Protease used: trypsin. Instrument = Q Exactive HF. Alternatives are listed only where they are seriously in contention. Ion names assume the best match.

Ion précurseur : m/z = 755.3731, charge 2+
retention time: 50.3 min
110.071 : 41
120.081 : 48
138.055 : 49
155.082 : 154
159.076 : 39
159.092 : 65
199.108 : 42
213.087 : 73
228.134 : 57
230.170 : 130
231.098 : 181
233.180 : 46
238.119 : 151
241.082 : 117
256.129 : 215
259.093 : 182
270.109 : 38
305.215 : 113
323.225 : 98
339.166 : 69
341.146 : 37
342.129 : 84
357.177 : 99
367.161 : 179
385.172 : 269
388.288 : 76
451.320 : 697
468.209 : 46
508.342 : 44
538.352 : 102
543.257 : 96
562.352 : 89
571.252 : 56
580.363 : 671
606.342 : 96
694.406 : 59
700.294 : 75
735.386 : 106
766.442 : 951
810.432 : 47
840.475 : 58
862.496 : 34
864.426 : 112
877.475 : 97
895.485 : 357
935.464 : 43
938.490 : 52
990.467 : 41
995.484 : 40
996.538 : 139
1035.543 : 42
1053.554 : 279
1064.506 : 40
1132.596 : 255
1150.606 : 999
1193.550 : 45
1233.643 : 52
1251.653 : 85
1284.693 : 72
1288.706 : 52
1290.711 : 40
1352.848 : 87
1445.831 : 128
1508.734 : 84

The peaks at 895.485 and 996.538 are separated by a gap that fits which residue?
Difference 101.053, in line with threonine (T) (residue mass 101.048).

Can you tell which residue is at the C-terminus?
Lysine [K].

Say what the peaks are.
y(1) +K[TMTpro] (451.320); y(2) +E (580.363); y(3) +W (766.442); y(4) +E (895.485); y(5) +T (996.538); y(6) +G (1053.554); y(7) +P (1150.606); y(8) +T (1251.653); b(2) +EE (259.093); y(2)-H2O (562.352); y(4)-H2O (877.475); y(6)-H2O (1035.543); y(7)-H2O (1132.596); y(8)-H2O (1233.643); b(2)-H2O (241.082); b(3)-H2O (342.129); a(2) (231.098); int PG (155.082); int GT (159.076); int TP (199.108); int TPG-H2O (238.119); int TPG (256.129); int TPGT (357.177); int ETPG (385.172); int PGTEW (571.252); int PGTEWE (700.294); Imm-W (159.092); tag ion (305.215)

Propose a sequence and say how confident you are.
EETPGTEWEK[TMTpro], probability 99%

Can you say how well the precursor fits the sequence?
theoretical_mz=755.3732; error=-0.2 ppm.